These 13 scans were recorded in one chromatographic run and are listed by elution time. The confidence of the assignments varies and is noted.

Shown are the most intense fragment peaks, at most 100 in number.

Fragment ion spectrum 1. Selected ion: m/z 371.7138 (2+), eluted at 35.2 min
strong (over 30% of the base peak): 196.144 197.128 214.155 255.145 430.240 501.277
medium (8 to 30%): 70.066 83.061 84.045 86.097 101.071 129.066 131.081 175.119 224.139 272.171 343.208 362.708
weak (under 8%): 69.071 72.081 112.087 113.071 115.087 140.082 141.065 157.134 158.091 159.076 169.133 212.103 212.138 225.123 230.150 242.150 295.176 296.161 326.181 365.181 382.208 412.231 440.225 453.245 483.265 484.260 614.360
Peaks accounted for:
175.119 y1+
272.171 y2+
343.208 y3+
430.240 y4+
501.277 y5+
614.360 y6+
242.150 b2+
158.091 y1-NH3+
255.145 y2-NH3+
326.181 y3-NH3+
412.231 y4-H2O+
483.265 y5-H2O+
224.139 b2-H2O+
225.123 b2-NH3+
295.176 b3-H2O+
296.161 b3-NH3+
382.208 b4-H2O+
453.245 b5-H2O+
101.071 a1+
214.155 a2+
362.708 parent-H2O++
131.081 internal-AS-CO
141.065 internal-AS-H2O
159.076 internal-AS
70.066 immonium P
84.045 immonium Q-NH3
86.097 immonium L/I
112.087 immonium R-NH3
Best match: QIASAPR [99%]
Calculated monoisotopic mass: 741.4133 Da

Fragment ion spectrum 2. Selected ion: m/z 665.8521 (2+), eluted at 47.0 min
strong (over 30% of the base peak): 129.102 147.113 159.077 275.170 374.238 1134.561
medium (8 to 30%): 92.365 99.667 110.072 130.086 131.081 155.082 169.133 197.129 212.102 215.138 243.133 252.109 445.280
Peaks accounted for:
147.113 y1+
275.170 y3+
374.238 y4+
445.280 y5+
1134.561 y14+
197.129 b2+
129.102 y1-H2O+
130.086 y1-NH3+
169.133 a2+
131.081 internal-SA-CO
155.082 internal-PG
159.077 internal-SA
212.102 internal-PGG
Best match: VPGGSSSGSAVAVGAK [90%]
Calculated monoisotopic mass: 1329.6888 Da

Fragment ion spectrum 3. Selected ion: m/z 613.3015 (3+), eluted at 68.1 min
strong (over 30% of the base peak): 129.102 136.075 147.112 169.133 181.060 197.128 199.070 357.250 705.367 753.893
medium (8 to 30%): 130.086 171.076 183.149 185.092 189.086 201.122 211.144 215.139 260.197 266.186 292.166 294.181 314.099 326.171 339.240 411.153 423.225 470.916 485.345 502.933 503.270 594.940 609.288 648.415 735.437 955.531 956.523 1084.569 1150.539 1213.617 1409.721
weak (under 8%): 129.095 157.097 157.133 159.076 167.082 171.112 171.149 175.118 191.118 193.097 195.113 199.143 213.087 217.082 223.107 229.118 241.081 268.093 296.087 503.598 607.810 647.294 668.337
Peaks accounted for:
147.112 y1+
260.197 y2+
357.250 y3+
485.345 y4+
648.415 y5+
735.437 y6+
955.531 y8+
1084.569 y9+
1213.617 y10+
1409.721 y12+
705.367 y12++
753.893 y13++
502.933 y13+++
217.082 b2+
129.102 y1-H2O+
130.086 y1-NH3+
339.240 y3-H2O+
199.070 b2-H2O+
314.099 b3-H2O+
411.153 b4-H2O+
189.086 a2+
169.133 internal-PV-CO
183.149 internal-PI-CO
185.092 internal-DP-CO
195.113 internal-PP
197.128 internal-PV
201.122 internal-VE-CO
211.144 internal-PI
213.087 internal-DP
229.118 internal-VE
292.166 internal-YK
294.181 internal-PPV
326.171 internal-PVE
423.225 internal-PPVE
609.288 internal-PPVEEG
136.075 immonium Y
503.270 y13+++ isotope
Best match: ESDPPVEEGYSYKPIK [99%]
Calculated monoisotopic mass: 1836.8782 Da

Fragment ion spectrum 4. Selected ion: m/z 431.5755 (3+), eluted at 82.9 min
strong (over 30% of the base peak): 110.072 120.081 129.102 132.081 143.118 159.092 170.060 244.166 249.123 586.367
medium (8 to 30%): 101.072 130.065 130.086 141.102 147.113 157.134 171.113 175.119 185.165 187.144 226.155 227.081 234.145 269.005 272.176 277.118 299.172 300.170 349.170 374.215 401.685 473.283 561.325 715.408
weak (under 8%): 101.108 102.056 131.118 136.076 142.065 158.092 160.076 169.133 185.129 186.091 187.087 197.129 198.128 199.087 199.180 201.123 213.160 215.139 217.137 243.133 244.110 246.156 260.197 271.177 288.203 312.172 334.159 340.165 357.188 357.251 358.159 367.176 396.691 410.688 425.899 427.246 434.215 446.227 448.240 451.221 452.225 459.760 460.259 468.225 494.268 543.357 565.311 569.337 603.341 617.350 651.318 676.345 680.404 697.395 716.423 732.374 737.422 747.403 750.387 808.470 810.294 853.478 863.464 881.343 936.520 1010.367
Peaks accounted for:
147.113 y1+
244.166 y2+
357.251 y3+
543.357 y5+
272.176 y5++
680.404 y6+
737.422 y7+
808.470 y8+
936.520 y9+
244.110 b2+
357.188 b3+
129.102 y1-H2O+
130.086 y1-NH3+
226.155 y2-H2O+
459.760 y9-H2O++
460.259 y9-NH3++
468.225 b4-NH3+
367.176 b7-NH3++
410.688 b8-NH3++
425.899 parent-NH3+++
299.172 internal-GLQ
101.072 immonium Q
101.108 immonium K
110.072 immonium H
159.092 immonium W
Best match: WGLQAGHSVLPK [99%]
Calculated monoisotopic mass: 1291.7037 Da

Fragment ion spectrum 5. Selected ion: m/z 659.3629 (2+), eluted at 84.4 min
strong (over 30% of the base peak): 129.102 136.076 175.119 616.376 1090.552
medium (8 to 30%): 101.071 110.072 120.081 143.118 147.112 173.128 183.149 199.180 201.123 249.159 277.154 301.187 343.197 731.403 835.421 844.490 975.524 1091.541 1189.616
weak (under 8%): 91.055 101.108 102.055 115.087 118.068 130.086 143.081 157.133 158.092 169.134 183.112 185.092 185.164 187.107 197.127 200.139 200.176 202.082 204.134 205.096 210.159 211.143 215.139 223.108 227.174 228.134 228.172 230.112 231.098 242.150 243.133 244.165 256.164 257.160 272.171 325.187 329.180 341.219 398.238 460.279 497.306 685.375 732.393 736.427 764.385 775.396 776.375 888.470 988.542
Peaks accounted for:
175.119 y1+
460.279 y4+
616.376 y6+
731.403 y7+
844.490 y8+
975.524 y9+
1090.552 y10+
1189.616 y11+
228.172 b2+
343.197 b3+
158.092 y1-NH3+
257.160 y2-NH3+
210.159 b2-H2O+
211.143 b2-NH3+
325.187 b3-H2O+
101.108 a1+
200.176 a2+
Best match: KVDMLDGVSVVR [99%]
Calculated monoisotopic mass: 1316.7122 Da

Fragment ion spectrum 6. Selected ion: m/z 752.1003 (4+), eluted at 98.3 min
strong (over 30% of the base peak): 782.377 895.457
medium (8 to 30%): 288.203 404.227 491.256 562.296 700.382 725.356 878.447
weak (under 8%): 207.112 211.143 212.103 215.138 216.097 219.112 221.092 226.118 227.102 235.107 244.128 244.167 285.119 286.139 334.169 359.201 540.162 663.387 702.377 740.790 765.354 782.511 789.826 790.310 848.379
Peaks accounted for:
404.227 y4+
491.256 y5+
562.296 y6+
725.356 y7+
782.377 y8+
895.457 y9+
540.162 b5+
848.379 b18++
765.354 y8-NH3+
878.447 y9-NH3+
789.826 b17-H2O++
207.112 internal-YA-CO
216.097 internal-AGS
221.092 internal-GY
226.118 internal-TAA-H2O
235.107 internal-YA
244.128 internal-TAA
Best match: DDDGHGTHTSSTAAGSVVSGASLLGYASGTAR [90%]
Calculated monoisotopic mass: 3004.3758 Da

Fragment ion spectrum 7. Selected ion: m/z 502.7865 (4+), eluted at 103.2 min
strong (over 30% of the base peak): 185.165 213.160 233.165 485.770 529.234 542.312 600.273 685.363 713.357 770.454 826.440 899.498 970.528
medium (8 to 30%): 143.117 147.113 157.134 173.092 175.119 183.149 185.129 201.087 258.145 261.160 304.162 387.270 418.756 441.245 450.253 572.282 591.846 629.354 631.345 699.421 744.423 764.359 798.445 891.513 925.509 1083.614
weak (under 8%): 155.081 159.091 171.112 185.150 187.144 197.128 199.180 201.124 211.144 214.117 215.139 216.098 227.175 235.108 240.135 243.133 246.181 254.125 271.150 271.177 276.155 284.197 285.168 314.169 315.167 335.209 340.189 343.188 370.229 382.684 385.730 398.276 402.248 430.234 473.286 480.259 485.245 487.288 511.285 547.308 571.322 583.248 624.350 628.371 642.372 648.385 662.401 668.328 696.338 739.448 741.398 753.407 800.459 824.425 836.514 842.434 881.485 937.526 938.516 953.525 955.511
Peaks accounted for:
147.113 y1+
276.155 y2+
699.421 y6+
770.454 y7+
385.730 y7++
899.498 y8+
450.253 y8++
970.528 y9+
485.770 y9++
1083.614 y10+
542.312 y10++
591.846 y11++
648.385 y12++
271.150 b2+
529.234 b4+
600.273 b5+
713.357 b6+
826.440 b7+
925.509 b8+
258.145 y2-H2O+
881.485 y8-H2O+
441.245 y8-H2O++
254.125 b2-NH3+
583.248 b5-NH3+
696.338 b6-NH3+
511.285 b9-NH3++
753.407 b14-NH3++
572.282 a5+
685.363 a6+
798.445 a7+
157.134 internal-AL-CO
173.092 internal-EA-CO
183.149 internal-PL-CO
185.129 internal-AL
185.165 internal-LV-CO
199.180 internal-LL-CO
201.087 internal-EA
211.144 internal-PL
213.160 internal-LV
215.139 internal-LE-CO
227.175 internal-LL
243.133 internal-LE
284.197 internal-VLA
285.168 internal-AGR
314.169 internal-EAL
340.189 internal-PLE
Best match: NREEALLVLAEAGRPLEK [99%]
Calculated monoisotopic mass: 2007.1113 Da

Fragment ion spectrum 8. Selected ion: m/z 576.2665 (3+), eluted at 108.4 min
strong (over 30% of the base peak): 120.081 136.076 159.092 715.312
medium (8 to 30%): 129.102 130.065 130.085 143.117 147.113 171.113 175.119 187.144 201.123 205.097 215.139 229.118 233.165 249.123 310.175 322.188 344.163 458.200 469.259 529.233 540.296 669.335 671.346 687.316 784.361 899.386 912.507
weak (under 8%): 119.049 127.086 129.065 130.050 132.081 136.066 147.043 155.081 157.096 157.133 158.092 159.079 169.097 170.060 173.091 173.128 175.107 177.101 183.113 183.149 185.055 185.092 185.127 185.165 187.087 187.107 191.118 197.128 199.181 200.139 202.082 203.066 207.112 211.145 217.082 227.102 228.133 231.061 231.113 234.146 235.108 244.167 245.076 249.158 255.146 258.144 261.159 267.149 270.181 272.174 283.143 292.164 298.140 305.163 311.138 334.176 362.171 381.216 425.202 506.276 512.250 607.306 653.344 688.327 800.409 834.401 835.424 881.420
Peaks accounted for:
175.119 y1+
322.188 y2+
469.259 y3+
540.296 y4+
669.335 y5+
784.361 y6+
899.386 y7+
458.200 b4+
529.233 b5+
715.312 b6+
158.092 y1-NH3+
305.163 y2-NH3+
120.081 immonium F
159.092 immonium W
Best match: GREDAWLDDEAFFR [99%]
Calculated monoisotopic mass: 1725.7747 Da

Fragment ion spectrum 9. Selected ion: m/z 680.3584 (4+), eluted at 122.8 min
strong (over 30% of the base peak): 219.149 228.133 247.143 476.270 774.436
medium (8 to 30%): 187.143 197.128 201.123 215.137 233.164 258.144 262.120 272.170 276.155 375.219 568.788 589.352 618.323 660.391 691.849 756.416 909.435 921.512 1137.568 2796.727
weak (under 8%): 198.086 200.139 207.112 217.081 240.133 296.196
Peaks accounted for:
276.155 y2+
375.219 y3+
476.270 y4+
589.352 y5+
660.391 y6+
774.436 y7+
921.512 y8+
247.143 b2+
618.323 b10++
691.849 b11++
258.144 y2-H2O+
756.416 y7-H2O+
219.149 a2+
187.143 internal-LT-CO
197.128 internal-LT-H2O
200.139 internal-VQ-CO
201.123 internal-TV
215.137 internal-LT
228.133 internal-VQ
262.120 internal-NF
Best match: VFVQPHYLHNFVQSTFNALTVEK [90%]
Calculated monoisotopic mass: 2717.3966 Da

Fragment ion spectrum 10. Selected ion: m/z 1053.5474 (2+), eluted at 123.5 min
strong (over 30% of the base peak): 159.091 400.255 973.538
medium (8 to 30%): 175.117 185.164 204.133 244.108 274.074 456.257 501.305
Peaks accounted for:
204.133 y2+
400.255 y4+
501.305 y5+
973.538 y9+
456.257 b4+
185.164 a2+
244.108 internal-WG
159.091 immonium W
Best match: VIWGFGDGSTIPVFETPVGK [90%]
Calculated monoisotopic mass: 2105.0833 Da

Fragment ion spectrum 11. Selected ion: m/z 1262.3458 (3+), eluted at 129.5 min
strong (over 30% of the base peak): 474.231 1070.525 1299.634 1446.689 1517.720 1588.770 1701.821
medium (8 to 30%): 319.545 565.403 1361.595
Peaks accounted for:
474.231 y4+
1070.525 y11+
1299.634 y13+
1446.689 y14+
1517.720 y15+
1588.770 y16+
Best match: GPSSVQPLILKPDITAPGVNVIAAFTQGAGPSNLPSDR [60%]

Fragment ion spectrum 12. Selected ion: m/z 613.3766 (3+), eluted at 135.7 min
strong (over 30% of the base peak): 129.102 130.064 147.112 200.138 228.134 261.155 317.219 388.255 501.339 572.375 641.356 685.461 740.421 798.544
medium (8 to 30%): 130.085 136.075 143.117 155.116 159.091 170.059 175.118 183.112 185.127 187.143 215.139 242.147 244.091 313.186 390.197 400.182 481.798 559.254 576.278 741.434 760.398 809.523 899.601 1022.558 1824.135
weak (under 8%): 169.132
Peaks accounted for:
147.112 y1+
317.219 y3+
388.255 y4+
501.339 y5+
572.375 y6+
685.461 y7+
798.544 y8+
899.601 y9+
641.356 b6+
740.421 b7+
129.102 y1-H2O+
130.085 y1-NH3+
1022.558 b10-H2O+
185.127 internal-LA
187.143 internal-TL-CO
200.138 internal-LN-CO
215.139 internal-TL
228.134 internal-LN
242.147 internal-LAG
244.091 internal-NE
313.186 internal-ALAG
400.182 internal-NEGV
Best match: KLNEGVVQATLLALAGLK [99%]
Calculated monoisotopic mass: 1837.1037 Da

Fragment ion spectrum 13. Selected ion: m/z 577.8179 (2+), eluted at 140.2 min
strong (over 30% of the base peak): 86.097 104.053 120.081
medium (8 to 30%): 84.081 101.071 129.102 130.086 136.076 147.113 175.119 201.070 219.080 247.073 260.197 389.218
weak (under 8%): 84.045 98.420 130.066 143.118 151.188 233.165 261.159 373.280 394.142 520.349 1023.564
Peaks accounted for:
147.113 y1+
260.197 y2+
373.280 y3+
520.349 y4+
247.073 b2+
394.142 b3+
129.102 y1-H2O+
130.086 y1-NH3+
219.080 a2+
233.165 internal-FL-CO
261.159 internal-FL
389.218 internal-FLQ
84.045 immonium Q-NH3
84.081 immonium K-NH3
86.097 immonium L/I
101.071 immonium Q
104.053 immonium M
120.081 immonium F
Best match: MDFLQFLLK [99%]
Calculated monoisotopic mass: 1153.6206 Da

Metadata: The analysed material came from Glycine max. Leaf protein extracted with a plant total protein kit after methanol/acetone washes, tryptic digestion, shotgun LC-MS/MS on Orbitrap, Mascot search against soybean RefSeq. Sample details: material: leaf; setting: growth chamber, vermiculite; time: 28 days after planting. The peptides result from digestion with trypsin. Instrument of acquisition: Q Exactive HF.